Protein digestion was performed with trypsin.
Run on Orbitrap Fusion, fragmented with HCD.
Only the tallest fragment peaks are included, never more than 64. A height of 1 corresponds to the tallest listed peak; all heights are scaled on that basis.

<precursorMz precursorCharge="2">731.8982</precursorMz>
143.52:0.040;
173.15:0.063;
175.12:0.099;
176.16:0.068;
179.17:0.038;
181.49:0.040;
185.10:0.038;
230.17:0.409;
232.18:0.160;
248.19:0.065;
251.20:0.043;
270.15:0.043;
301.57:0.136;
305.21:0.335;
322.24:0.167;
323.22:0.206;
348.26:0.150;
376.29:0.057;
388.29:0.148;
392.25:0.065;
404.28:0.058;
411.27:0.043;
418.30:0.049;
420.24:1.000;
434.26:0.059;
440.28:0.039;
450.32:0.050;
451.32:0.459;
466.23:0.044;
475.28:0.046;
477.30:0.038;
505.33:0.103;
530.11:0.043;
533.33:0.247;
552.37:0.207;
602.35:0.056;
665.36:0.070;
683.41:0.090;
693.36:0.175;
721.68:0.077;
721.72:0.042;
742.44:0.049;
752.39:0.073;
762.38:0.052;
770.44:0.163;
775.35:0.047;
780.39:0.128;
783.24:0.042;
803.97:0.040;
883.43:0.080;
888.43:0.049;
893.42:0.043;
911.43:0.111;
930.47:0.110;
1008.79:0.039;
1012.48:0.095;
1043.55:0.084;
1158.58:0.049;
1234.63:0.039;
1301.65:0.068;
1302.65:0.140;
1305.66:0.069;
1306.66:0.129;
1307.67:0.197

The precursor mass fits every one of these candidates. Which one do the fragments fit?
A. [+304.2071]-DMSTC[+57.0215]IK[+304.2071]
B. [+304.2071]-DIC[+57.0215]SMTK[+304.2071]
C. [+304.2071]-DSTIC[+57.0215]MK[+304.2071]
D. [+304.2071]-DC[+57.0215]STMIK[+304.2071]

Chosen: B ([+304.2071]-DIC[+57.0215]SMTK[+304.2071]). Matched ions (b and y): 4 for A, 12 for B, 4 for C and 4 for D.

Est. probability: 0.99
Peak labels: cleaved tag at 305.21, a1+ at 392.25, b1+ at 420.24, y1+ at 451.32, a2+ at 505.33, b2+ at 533.33, y2+ at 552.37, a3+ at 665.36, y3+ at 683.41, b3+ at 693.36, a4+ at 752.39, b4-H2O+ at 762.38, y4+ at 770.44, b4+ at 780.39, a5+ at 883.43, b5-H2O+ at 893.42, b5+ at 911.43, y5+ at 930.47, b6+ at 1012.48, y6+ at 1043.55